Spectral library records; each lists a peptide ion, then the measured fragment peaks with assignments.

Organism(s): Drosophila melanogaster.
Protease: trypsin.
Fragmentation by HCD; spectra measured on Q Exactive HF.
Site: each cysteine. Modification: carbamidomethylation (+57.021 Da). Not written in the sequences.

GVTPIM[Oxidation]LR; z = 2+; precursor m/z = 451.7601
67.30 3
70.07 45 imm P
71.71 3
72.08 32 imm V
74.06 26 imm T
84.04 16
84.08 15
86.10 100 imm L/I
101.07 5
102.06 3
104.05 5 imm M
110.07 20
120.08 17
129.10 63 a2
130.09 10
136.08 14
138.05 13
147.11 18
157.10 25 b2
157.13 26
169.10 3
171.11 4
173.09 9
173.13 4 internal-VT-CO
175.12 15 y1
180.06 3
181.10 3
183.15 5
185.13 8
185.16 4
187.09 2
197.17 3
199.18 13
201.09 5
201.12 8 internal-VT
213.12 5
213.16 3
217.08 3
219.94 33
219.96 18
232.14 3
240.13 3 b3-H2O
244.17 5
247.13 3
258.14 11 b3
288.20 3 y2
291.19 5 y5-CH4SO++
323.19 46 y5++
330.17 4
348.11 3
356.07 4
371.24 4 y3-CH4SO
373.72 4 y6++
435.24 9 y3
484.33 5 y4-CH4SO
489.28 2
535.69 3
546.34 3
548.33 16 y4
581.38 37 y5-CH4SO
645.37 25 y5
682.43 4 y6-CH4SO
684.43 3
718.40 3
Assignment confidence: 0.99

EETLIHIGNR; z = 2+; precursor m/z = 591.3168
84.04 7 imm E-H2O
86.10 23 imm L/I
87.16 2
90.93 2
102.06 3 a1
110.07 14 imm H
120.08 6
136.08 17
175.12 12 y1
181.10 3
187.14 7 internal-TL-CO
195.08 2
213.09 4
215.14 7 internal-TL
223.16 4 internal-IH-CO
226.12 3
226.73 2
231.10 19 a2
241.08 10 b2-H2O
251.15 8 internal-IH
259.09 16 b2
272.14 2 y2-NH3
274.11 2
274.25 2
274.39 2
289.16 2 y2
292.13 3
298.67 26 y5++
302.77 3
314.13 2
324.12 9
329.16 2 y3-NH3
342.13 33 b3-H2O
346.18 31 y3
347.18 2
355.21 11 y6++
360.14 21 b3
364.23 3 internal-LIH
409.21 8
411.75 3 y7++
425.79 2
427.22 7
437.21 4
439.24 2
455.21 18 b4-H2O
459.27 37 y4
462.28 11 y8++
473.23 8 b4
568.29 2
573.31 2
579.30 7 y5-NH3
582.32 12 prec-H2O++
596.33 100 y5
616.29 4
644.33 2
705.35 7 b6-H2O
708.31 3
709.41 47 y6
723.36 6 b6
777.33 3
822.50 16 y7
890.43 12
891.42 3
923.54 20 y8
Assignment confidence: 0.99